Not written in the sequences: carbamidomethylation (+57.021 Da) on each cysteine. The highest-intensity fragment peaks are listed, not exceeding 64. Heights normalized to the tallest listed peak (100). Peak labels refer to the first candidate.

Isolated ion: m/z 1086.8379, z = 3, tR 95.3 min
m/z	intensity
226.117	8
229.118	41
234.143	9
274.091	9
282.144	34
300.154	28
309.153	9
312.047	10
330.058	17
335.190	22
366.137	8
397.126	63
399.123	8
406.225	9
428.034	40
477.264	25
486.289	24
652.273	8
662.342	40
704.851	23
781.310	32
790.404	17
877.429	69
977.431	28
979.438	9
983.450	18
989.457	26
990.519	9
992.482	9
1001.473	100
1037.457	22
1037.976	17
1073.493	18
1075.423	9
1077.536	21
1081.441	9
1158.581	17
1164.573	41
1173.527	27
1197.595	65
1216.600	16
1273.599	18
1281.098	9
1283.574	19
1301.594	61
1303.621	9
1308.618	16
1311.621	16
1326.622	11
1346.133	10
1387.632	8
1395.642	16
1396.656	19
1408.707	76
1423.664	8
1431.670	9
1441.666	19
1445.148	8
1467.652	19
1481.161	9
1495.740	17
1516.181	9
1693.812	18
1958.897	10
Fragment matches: {"234.143": "y2", "335.190": "y3", "406.225": "y4", "477.264": "y5", "662.342": "y7", "790.404": "y8", "877.429": "y9", "990.519": "y10", "1077.536": "y11", "1164.573": "y12", "1311.621": "y13", "1408.707": "y14", "704.851": "y14²⁺", "1495.740": "y15", "1693.812": "y17", "979.438": "y19²⁺", "229.118": "b2", "300.154": "b3", "1173.527": "b11", "1301.594": "b12", "1158.581": "y23-H3PO4²⁺", "1395.642": "y27-H3PO4²⁺", "282.144": "b3-H2O", "1283.574": "b12-H2O", "1467.652": "b14-H3PO4", "1273.599": "a12", "226.117": "internal QP"}
Match: EVAATEEDATRQPS[Phospho]PTSPFSSLSQGQAATSK - 80%; or EVAATEEDATRQPSPTS[Phospho]PFSSLSQGQAATSK - 10%
Protein's organism: Macaca mulatta

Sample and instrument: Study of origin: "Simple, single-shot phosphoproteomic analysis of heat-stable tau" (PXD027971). Species listed for the study: Macaca mulatta and Rattus norvegicus. The sample: material: dorsolateral prefrontal cortex; time: 7 years of age; age group: young; extract: heat-stable fraction, TiO2 phosphopeptide enrichment. Protein cleavage by trypsin. The measurements were made on Q Exactive.